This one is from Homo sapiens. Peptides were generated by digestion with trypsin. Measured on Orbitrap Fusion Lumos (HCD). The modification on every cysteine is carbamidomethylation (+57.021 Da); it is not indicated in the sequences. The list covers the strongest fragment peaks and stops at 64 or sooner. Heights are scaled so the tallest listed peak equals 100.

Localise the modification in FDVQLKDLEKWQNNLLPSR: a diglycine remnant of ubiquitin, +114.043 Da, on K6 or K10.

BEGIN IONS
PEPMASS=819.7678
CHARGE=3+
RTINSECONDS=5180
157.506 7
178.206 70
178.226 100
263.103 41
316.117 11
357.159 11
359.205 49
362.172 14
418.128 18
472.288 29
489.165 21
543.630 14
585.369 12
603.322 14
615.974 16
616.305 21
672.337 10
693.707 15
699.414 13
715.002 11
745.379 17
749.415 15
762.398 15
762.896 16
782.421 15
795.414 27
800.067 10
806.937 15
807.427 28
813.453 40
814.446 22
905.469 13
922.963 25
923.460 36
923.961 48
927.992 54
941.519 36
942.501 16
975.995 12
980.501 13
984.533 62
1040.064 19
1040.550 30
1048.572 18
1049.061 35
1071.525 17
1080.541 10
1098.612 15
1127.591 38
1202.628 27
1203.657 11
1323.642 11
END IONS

FDVQLK[GG]DLEKWQNNLLPSR, with K6 as the site. A modification at K6 accounts for y12^2+ at 749.415, y13^2+ at 806.937 and b9 at 1202.628, whereas one at K10 does not.

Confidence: 0.98
Interpreted peaks: b2 at 263.103, y3 at 359.205, b3 at 362.172, y4 at 472.288, y5 at 585.369, b5 at 603.322, y6 at 699.414, y12^2+ at 749.415, y13^2+ at 806.937, y7 at 813.453, y14^2+ at 927.992, y8 at 941.519, y15^2+ at 984.533, y16-NH3^2+ at 1040.064, y16^2+ at 1048.572, y9 at 1127.591, b9 at 1202.628